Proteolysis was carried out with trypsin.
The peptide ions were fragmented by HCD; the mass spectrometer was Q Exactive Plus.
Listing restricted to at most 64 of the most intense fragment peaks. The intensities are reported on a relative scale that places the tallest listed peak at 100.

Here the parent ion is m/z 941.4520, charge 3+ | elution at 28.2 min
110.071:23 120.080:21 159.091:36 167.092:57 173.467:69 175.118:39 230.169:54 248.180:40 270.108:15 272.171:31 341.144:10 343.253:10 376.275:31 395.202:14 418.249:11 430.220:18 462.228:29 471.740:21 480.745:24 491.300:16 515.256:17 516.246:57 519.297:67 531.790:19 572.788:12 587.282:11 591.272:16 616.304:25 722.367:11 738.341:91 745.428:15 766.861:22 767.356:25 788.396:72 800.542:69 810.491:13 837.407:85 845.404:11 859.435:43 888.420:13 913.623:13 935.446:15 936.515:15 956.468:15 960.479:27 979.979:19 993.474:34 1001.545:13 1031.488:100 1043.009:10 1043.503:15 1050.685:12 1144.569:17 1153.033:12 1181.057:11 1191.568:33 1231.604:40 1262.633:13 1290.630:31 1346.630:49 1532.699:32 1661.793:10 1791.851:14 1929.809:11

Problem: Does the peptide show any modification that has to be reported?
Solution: Yes. Modification(s): a TMT 6/10/11-plex tag on the N-terminus and carbamidomethylation on H17.

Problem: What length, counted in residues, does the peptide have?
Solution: 24 residues long.

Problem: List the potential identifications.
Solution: (tmt)-TSTPGDATSSGVWDSIH(cam)VFEASER
Posterior probability: 0.90
Competing matches: none close

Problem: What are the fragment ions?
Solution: immonium H = 110.071; immonium F = 120.080; immonium W = 159.091; y1 = 175.118; cleaved tag = 230.169; int(PGD) = 270.108; int(PGDA) = 341.144; int(SIH(cam)) = 395.202; b2 = 418.249; y4 = 462.228; a3 = 491.300; y8 2+ = 516.246; b3 = 519.297; y9 2+ = 572.788; y5 = 591.272; y10 2+ = 616.304; y6 = 738.341; y12 2+ = 766.861; b6 = 788.396; y7 = 837.407; b7 = 859.435; y15 2+ = 888.420; prec-H2O 3+ = 935.446; b8 = 960.479; b17 2+ = 993.474; y8 = 1031.488; b18 2+ = 1043.009; b18 2+ 13C = 1043.503; y9 = 1144.569; b20 2+ = 1181.057; b11 = 1191.568; y10 = 1231.604; a12 = 1262.633; b12 = 1290.630; y11 = 1346.630; y12 = 1532.699; b16 = 1791.851

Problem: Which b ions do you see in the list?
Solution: b2, b3, b6, b7, b8, b11, b12, b16, b17, b18 and b20.

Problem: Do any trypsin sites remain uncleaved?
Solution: No missed sites.